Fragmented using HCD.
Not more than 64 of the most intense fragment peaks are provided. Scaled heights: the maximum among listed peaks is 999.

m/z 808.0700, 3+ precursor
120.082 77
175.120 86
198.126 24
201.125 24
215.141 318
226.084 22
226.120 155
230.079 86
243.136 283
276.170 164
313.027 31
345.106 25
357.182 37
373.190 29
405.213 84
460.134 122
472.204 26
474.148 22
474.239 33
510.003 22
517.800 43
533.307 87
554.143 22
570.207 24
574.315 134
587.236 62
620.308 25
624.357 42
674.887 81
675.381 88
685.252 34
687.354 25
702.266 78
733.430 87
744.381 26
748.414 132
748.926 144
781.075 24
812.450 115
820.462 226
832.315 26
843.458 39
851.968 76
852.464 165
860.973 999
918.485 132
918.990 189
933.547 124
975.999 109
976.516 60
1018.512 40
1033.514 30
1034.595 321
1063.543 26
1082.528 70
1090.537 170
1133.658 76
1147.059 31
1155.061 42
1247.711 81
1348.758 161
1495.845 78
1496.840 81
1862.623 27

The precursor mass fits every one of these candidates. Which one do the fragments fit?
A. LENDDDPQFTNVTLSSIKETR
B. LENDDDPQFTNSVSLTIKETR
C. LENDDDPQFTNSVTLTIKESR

LENDDDPQFTNVTLSSIKETR, candidate A.

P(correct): 0.99
Fragment annotation:
175.12 → y1
276.17 → y2
405.21 → y3
533.31 → y4
733.43 → y6
820.46 → y7
933.55 → y8
1034.60 → y9
517.80 → y9 2+
1133.66 → y10
1247.71 → y11
624.36 → y11 2+
1348.76 → y12
674.89 → y12 2+
1495.85 → y13
748.41 → y13 2+
812.45 → y14 2+
860.97 → y15 2+
918.49 → y16 2+
976.00 → y17 2+
1033.51 → y18 2+
1090.54 → y19 2+
1155.06 → y20 2+
243.14 → b2
357.18 → b3
472.20 → b4
587.24 → b5
702.27 → b6
851.97 → y15-H2O 2+
852.46 → y15-NH3 2+
570.21 → b5-NH3
215.14 → a2
198.13 → internal-PQ-CO
201.13 → internal-VT
226.12 → internal-PQ
230.08 → internal-ND
345.11 → internal-NDD
373.19 → internal-PQF
460.13 → internal-NDDD
474.15 → internal-ENDD
474.24 → internal-PQFT
687.35 → internal-PQFTNV
120.08 → Imm-F
918.99 → y16 2+ M+1
1496.84 → y13 M+1